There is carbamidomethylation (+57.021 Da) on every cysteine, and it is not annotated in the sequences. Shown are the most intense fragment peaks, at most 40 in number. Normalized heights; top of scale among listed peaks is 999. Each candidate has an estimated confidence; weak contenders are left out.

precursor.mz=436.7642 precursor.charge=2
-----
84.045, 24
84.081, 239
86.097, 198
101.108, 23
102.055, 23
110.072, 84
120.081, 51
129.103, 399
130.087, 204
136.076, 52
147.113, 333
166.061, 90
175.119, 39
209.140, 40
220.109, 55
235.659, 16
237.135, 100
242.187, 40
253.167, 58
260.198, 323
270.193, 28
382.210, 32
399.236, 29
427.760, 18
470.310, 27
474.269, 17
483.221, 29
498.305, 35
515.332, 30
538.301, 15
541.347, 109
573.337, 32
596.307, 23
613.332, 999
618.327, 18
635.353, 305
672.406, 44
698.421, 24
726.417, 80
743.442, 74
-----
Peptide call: LKNAAN[Deamidated]LK
Confidence: fairly high, 95%
Modified residues: deamidation on N6
Elemental formula: C38H69N11O12
Intensity explained: 68%
Backbone bonds with an ion: 4 of 7
Neutral mass: 871.514 Da
Annotated peaks: imm K-17 (84.081) | imm L/I (86.097) | imm K (101.108) | y1-18 (129.103) | y1-17 (130.087) | y1 (147.113) | b2 (242.187) | y2 (260.198) | precursor-18^2+ (427.760) | a5 (470.310) | b5 (498.305) | b6-17 (596.307) | b6 (613.332) | a7 (698.421) | b7 (726.417)

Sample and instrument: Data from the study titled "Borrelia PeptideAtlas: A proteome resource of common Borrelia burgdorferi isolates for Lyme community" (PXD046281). The biological material was derived from Borreliella burgdorferi. Sample details: run type: fraction series; strain: B31-5A4; extract: total proteome, high pH reversed-phase fractionation; fraction: fraction 9.